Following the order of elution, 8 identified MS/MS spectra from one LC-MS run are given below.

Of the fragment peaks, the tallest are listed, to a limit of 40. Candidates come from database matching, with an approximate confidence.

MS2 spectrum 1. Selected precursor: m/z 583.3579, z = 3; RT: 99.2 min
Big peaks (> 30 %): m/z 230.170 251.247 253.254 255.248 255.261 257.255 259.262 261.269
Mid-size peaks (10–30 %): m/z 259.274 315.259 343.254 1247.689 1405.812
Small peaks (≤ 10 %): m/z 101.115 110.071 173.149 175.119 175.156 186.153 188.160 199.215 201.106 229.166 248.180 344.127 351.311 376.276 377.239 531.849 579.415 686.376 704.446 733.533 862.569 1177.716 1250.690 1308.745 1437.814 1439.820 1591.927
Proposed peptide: (+229.16)-LPMDTVEK(+229.16)K(+229.16)
Certainty: 0.90
Not ruled out: none
Precursor mass error: -0.2 ppm | Explained intensity: 27% | Taxon: Mytilus galloprovincialis
Peak labels:
ion	m/z
y1 +K(+229.16)	376.276
y2 +K(+229.16)	733.533
y3 +E	862.569
y5^2 +TV	531.849
y6 +D	1177.716
y8 +PM	1405.812
b1 +(+229.16)-L	343.254
b4 +PMD	686.376
a1	315.259
intact tag	230.170

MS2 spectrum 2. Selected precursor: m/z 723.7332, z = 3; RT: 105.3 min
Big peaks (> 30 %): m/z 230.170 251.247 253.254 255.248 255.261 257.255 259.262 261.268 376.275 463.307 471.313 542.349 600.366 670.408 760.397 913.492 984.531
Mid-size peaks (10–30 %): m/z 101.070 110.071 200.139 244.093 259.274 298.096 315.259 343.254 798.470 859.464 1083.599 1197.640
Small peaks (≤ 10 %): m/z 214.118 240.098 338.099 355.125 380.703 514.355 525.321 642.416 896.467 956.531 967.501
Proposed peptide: (+229.16)-LQAQQDAVNLVC(+57.02)HSK(+229.16)
Certainty: 0.99
Not ruled out: none
Precursor mass error: +0.0 ppm | Explained intensity: 71% | Taxon: Mytilus galloprovincialis
Peak labels:
ion	m/z
y1 +K(+229.16)	376.275
y2 +S	463.307
y3 +H	600.366
y4 +C(+57.02)	760.397
y4^2	380.703
y5 +V	859.464
b1 +(+229.16)-L	343.254
b2 +Q	471.313
b3 +A	542.349
b4 +Q	670.408
b5 +Q	798.470
b6 +D	913.492
b7 +A	984.531
b8 +V	1083.599
b9 +N	1197.640
b3-NH3	525.321
b6-NH3	896.467
b7-NH3	967.501
a1	315.259
a3	514.355
a4	642.416
a7	956.531
int VN	214.118
int QD	244.093
int C(+57.02)H	298.096
Imm-Q	101.070
Imm-H	110.071
intact tag	230.170

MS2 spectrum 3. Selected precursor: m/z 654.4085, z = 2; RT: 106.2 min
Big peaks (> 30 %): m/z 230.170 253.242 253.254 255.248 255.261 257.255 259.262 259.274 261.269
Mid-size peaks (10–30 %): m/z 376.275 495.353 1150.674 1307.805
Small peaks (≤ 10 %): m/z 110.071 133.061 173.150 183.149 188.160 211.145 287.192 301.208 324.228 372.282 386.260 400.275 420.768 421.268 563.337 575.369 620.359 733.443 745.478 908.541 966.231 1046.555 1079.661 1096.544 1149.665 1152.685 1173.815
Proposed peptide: (+229.16)-GLYGLAQK(+229.16)
Certainty: 0.90
Not ruled out: none
Precursor mass error: +0.7 ppm | Explained intensity: 18% | Taxon: Mytilus galloprovincialis
Peak labels:
ion	m/z
y1 +K(+229.16)	376.275
y3 +AQ	575.369
y5 +GL	745.478
y6 +Y	908.541
b1 +(+229.16)-G	287.192
b2 +L	400.275
b3 +Y	563.337
b4 +G	620.359
b5 +L	733.443
a2	372.282
parent	1307.805
intact tag	230.170

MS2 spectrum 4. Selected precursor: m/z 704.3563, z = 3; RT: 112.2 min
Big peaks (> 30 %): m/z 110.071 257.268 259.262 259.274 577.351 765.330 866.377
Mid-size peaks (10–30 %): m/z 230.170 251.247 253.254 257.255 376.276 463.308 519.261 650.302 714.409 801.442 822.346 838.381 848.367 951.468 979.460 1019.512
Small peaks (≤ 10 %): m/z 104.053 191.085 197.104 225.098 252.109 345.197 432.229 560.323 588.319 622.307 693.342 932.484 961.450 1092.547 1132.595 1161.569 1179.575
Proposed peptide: (+229.16)-DSSMDTILSMSHNSK(+229.16)
Certainty: 0.99
Not ruled out: none
Precursor mass error: +1.4 ppm | Explained intensity: 75%
Peak labels:
ion	m/z
y1 +K(+229.16)	376.276
y2 +S	463.308
y3 +N	577.351
y4 +H	714.409
y5 +S	801.442
y6 +M	932.484
y7 +S	1019.512
y8 +L	1132.595
b1 +(+229.16)-D	345.197
b2 +S	432.229
b3 +S	519.261
b4 +M	650.302
b5 +D	765.330
b6 +T	866.377
b7 +I	979.460
b8 +L	1092.547
b9 +S	1179.575
y3-NH3	560.323
b6-H2O	848.367
b7-H2O	961.450
b9-H2O	1161.569
a4	622.307
a6	838.381
a7	951.468
int SH-CO	197.104
int SH	225.098
int HN	252.109
Imm-M	104.053
Imm-H	110.071
intact tag	230.170

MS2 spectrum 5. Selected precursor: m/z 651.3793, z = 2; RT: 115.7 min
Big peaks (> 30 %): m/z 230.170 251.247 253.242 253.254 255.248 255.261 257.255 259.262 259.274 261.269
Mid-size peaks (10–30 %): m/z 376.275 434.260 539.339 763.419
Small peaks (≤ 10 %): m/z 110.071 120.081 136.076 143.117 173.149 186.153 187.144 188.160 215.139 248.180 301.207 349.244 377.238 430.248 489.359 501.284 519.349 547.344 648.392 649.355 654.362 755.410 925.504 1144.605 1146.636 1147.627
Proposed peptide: (+229.16)-FGITDYK(+229.16)
Certainty: 0.90
Not ruled out: none
Precursor mass error: +0.6 ppm | Explained intensity: 22% | Taxon: Mytilus galloprovincialis
Peak labels:
ion	m/z
y1 +K(+229.16)	376.275
y2 +Y	539.339
y3 +D	654.362
y4 +T	755.410
b1 +(+229.16)-F	377.238
b2 +G	434.260
b3 +I	547.344
b4 +T	648.392
b5 +D	763.419
a1	349.244
a3	519.349
Imm-F	120.081
Imm-Y	136.076
intact tag	230.170

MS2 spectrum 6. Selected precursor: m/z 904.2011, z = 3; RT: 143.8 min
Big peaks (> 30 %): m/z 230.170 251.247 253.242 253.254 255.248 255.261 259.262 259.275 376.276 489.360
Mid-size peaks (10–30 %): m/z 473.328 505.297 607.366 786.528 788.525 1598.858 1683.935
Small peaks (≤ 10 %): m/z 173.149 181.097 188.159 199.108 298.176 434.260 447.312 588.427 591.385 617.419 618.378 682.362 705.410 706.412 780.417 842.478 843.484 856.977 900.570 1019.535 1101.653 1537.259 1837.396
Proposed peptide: (+229.16)-TYIPRPEVEVQGIVNPTVLK(+229.16)
Certainty: 0.90
Not ruled out: none
Precursor mass error: -0.7 ppm | Explained intensity: 29% | Taxon: Mytilus galloprovincialis
Peak labels:
ion	m/z
y1 +K(+229.16)	376.276
y2 +L	489.360
y3 +V	588.427
y5 +PT	786.528
y6 +N	900.570
b3 +(+229.16)-TYI	607.366
b12	1598.858
b5-NH3	843.484
int PTV	298.176
intact tag	230.170

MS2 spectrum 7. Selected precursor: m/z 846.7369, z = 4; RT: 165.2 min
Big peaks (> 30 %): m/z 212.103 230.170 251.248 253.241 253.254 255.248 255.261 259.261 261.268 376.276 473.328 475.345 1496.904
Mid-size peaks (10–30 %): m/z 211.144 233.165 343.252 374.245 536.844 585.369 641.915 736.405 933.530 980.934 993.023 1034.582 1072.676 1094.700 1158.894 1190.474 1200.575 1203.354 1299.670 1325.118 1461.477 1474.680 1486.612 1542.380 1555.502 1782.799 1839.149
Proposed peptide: (+229.16)-K(+229.16)TAIAEPLVDVVDPNMVVTNAC(+57.02)LVK(+229.16)
Certainty: 0.90
Not ruled out: none
Precursor mass error: +0.2 ppm | Explained intensity: 31% | Taxon: Mytilus galloprovincialis
Peak labels:
ion	m/z
y1 +K(+229.16)	376.276
y2 +V	475.345
y6	933.530
y7 +T	1034.582
b6	1072.676
b6^2	536.844
b7^2 +P	585.369
b8^2 +L	641.915
b10 +VD	1496.904
y16-H2O^2	993.023
intact tag	230.170

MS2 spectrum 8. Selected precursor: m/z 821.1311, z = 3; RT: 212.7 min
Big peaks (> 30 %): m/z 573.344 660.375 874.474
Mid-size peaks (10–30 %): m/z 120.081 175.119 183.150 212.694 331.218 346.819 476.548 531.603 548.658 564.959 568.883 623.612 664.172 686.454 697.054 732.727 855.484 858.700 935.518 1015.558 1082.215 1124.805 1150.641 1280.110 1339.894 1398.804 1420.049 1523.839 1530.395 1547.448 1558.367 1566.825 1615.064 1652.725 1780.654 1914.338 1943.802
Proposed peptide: (+229.16)-TLESVDPIGGLTTFDILTAIR
Certainty: 0.90
Not ruled out: none
Precursor mass error: +1.5 ppm | Explained intensity: 35%
Peak labels:
ion	m/z
y1 +R	175.119
y6	686.454
y10	1150.641
b1 +(+229.16)-T	331.218
b3 +LE	573.344
b4 +S	660.375
b6 +VD	874.474
Imm-F	120.081

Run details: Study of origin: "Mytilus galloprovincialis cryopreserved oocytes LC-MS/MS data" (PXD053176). The sample is from Mytilus galloprovincialis. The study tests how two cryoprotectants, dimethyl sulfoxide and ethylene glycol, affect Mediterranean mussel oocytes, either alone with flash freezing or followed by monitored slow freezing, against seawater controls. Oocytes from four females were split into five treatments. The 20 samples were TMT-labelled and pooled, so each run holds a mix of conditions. Experimental condition: material: oocytes; multiplexed conditions: seawater control, DMSO 1.5 M, ethylene glycol 1.5 M, each cryoprotectant with flash freezing or monitored slow freezing; fraction: 6. Digestion was done with trypsin. Acquisition was done on LTQ Orbitrap Elite.